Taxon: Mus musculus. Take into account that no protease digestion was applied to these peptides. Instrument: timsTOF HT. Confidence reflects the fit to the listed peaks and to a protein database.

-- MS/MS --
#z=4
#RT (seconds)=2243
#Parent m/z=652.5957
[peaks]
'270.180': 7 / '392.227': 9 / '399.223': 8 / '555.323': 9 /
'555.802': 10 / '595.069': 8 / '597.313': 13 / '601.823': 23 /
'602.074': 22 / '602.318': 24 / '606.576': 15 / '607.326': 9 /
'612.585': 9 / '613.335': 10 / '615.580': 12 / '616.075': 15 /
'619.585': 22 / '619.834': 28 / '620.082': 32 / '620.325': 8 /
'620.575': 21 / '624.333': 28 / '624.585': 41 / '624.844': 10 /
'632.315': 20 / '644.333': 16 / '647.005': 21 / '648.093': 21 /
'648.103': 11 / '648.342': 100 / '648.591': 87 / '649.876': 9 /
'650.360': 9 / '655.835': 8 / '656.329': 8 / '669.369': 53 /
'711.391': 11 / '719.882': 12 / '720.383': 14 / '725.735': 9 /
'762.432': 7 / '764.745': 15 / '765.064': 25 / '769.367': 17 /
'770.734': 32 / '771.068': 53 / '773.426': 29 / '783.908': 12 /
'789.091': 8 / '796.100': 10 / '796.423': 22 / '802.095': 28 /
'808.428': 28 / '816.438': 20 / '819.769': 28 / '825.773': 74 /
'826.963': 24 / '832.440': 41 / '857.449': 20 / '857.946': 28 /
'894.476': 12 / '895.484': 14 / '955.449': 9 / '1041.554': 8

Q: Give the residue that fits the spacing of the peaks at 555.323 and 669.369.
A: The residue matching the gap of 114.046 is asparagine (N), residue mass 114.043.

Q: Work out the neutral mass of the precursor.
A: (m/z − 1.00728) × 4 = 2606.354 Da.

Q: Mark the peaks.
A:
a3: 270.180
b4: 399.223
b5: 555.323
y20(4+): 606.576
y21(4+): 624.333
y21(4+)+i: 624.585
y6: 632.315
y16(3+): 647.005
prec-18(4+): 648.093
prec-17(4+): 648.342
prec-17(4+)+i: 648.591
y11(2+): 655.835
b6: 669.369
b17(3+): 711.391
y12(2+): 719.882
y12(2+)+i: 720.383
b13(2+): 762.432
y7: 769.367
y19(3+): 770.734
y19(3+)+i: 771.068
y13(2+): 783.908
b20(3+): 802.095
y20(3+): 808.428
b21(3+): 825.773
b14(2+): 826.963
y14(2+): 857.449
y14(2+)+i: 857.946
b8: 894.476
b8+i: 895.484
y8: 955.449
b9: 1041.554

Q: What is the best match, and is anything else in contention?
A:
  [+42.0106]-AALTRNPQFQKLLEWHRANSAN, probability 0.99